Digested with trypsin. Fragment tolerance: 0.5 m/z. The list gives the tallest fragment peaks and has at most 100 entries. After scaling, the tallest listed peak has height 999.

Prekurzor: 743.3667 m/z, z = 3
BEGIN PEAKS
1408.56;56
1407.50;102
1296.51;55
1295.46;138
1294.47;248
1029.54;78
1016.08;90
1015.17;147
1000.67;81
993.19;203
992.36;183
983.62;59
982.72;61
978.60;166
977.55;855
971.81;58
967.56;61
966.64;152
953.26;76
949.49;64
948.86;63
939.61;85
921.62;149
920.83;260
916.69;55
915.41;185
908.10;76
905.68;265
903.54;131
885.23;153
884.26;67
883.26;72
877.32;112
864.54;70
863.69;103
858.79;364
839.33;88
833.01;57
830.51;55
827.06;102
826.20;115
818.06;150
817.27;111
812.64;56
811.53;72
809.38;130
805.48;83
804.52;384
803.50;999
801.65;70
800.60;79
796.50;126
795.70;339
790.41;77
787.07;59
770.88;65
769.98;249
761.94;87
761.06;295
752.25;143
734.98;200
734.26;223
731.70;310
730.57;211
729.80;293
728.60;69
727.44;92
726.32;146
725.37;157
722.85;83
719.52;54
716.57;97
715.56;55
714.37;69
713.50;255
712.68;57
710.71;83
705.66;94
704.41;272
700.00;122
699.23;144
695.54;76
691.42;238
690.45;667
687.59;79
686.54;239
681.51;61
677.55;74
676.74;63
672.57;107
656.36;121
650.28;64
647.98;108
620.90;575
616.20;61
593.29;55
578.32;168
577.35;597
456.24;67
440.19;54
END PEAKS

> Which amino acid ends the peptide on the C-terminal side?
K (lysine).

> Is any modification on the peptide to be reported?
No, nothing to report.

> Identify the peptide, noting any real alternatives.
{"EDSSGYMSPDKDILIPLGYK": "99%"}

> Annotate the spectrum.
577.35 (y5+); 578.32 (y5+ 13C); 647.98 (b12-H2O++); 686.54 (y12++); 690.45 (y6+); 691.42 (y6+ 13C); 704.41 (b13-H2O++); 713.50 (b13++); 729.80 (y13++); 752.25 (b7-H2O+); 761.06 (b14-H2O++); 769.98 (b14++); 795.70 (y14++); 803.50 (y7+); 804.52 (y7+ 13C); 839.33 (b8-H2O+); 877.32 (y15++); 905.68 (y16++); 916.69 (y8+)